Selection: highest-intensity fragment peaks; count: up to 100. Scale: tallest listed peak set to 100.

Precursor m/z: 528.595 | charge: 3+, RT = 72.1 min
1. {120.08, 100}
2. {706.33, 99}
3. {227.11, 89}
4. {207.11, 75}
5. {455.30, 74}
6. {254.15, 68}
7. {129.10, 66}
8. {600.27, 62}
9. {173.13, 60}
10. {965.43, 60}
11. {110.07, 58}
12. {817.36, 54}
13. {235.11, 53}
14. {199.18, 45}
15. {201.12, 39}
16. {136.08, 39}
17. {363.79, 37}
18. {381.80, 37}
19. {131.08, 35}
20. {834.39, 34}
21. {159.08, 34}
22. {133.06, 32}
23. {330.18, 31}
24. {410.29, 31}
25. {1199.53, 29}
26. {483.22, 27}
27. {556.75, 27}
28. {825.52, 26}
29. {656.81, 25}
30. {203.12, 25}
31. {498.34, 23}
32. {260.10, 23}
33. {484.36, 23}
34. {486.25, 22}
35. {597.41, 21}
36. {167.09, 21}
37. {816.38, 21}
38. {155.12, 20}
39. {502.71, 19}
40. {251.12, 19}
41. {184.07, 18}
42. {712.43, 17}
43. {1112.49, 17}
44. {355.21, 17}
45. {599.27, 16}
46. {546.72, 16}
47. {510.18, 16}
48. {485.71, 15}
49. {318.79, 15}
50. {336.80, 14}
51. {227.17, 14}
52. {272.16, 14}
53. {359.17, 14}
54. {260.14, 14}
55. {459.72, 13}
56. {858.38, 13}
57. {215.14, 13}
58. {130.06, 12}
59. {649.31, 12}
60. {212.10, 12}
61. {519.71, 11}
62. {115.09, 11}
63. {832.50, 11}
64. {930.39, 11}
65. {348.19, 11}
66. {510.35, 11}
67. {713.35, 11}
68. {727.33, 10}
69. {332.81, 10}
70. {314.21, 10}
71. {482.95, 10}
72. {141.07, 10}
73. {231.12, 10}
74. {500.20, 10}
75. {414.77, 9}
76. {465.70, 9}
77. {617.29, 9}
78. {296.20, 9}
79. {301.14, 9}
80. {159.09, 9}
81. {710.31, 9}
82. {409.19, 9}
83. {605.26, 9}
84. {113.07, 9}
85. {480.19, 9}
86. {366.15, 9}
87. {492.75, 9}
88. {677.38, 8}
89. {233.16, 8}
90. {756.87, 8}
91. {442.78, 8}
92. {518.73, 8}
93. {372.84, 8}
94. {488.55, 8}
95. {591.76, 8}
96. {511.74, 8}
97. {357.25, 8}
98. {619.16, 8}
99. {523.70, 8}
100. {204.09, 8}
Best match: ASLLSFMQGYMKHA (prob. 0.99)
Formula: C71H110N18O19S2; Matched intensity: 58%; Bond coverage: 12 of 13; Species: Homo sapiens; Precursor neutral mass: 1582.763 Da; Order taken from the database: H13-A14
Fragment annotation:
m/z 227.11: y2
m/z 355.21: y3
m/z 486.25: y4
m/z 649.31: y5
m/z 706.33: y6
m/z 834.39: y7
m/z 965.43: y8
m/z 483.22: y8 2+
m/z 1112.49: y9
m/z 556.75: y9 2+
m/z 1199.53: y10
m/z 600.27: y10 2+
m/z 656.81: y11 2+
m/z 713.35: y12 2+
m/z 756.87: y13 2+
m/z 159.08: b2
m/z 272.16: b3
m/z 817.36: y7-NH3
m/z 409.19: y7-NH3 2+
m/z 141.07: b2-H2O
m/z 254.15: b3-H2O
m/z 131.08: a2
m/z 173.13: int SL-CO
m/z 199.18: int LL-CO
m/z 201.12: int SL
m/z 207.11: int SF-CO
m/z 227.17: int LL
m/z 235.11: int SF
m/z 260.10: int MQ
m/z 260.14: int MK
m/z 296.20: int SLL-H2O
m/z 314.21: int SLL
m/z 330.18: int LSF-H2O
m/z 348.19: int LSF
m/z 366.15: int SFM
m/z 480.19: int MQGY
m/z 110.07: imm H
m/z 120.08: imm F
m/z 136.08: imm Y

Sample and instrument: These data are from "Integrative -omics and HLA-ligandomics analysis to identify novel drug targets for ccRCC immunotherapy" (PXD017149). The sample was prepared from Homo sapiens. Experimental condition: material: tumor tissue; clinical group: clear cell renal cell carcinoma; extract: HLA class II peptides (Tü39 and L243 immunoprecipitation). Protease: none. The mass spectrometer used was LTQ Orbitrap, with HCD as the fragmentation method.